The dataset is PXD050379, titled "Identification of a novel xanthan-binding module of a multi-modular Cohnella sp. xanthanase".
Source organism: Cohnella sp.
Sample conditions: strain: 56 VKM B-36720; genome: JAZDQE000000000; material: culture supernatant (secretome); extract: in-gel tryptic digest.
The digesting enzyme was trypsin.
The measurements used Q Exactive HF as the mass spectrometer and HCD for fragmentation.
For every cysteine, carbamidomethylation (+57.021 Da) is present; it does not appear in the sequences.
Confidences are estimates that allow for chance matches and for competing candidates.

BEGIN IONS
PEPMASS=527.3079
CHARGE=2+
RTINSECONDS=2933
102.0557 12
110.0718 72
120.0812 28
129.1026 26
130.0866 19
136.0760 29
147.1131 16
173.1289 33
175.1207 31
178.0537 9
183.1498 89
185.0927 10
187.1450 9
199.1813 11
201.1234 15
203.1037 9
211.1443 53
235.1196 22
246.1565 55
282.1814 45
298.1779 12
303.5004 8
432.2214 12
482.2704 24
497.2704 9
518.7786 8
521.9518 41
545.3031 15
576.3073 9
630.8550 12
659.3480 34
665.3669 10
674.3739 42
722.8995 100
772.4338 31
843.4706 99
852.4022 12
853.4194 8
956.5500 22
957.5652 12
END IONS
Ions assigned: y1 175.12, a2 183.15, b2 211.14, y2 246.16, b3 282.18, y4 432.22, y5 545.30, y6 659.35, y7 772.43, y8 843.47, y9 956.55
Top hit: PLALNLADAR 99%
Modified residues: none | Elemental formula: C46H80N14O14 | Precursor mass error: +3.2 ppm | Explained intensity: 44% | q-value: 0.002 | Neutral mass: 1052.601 Da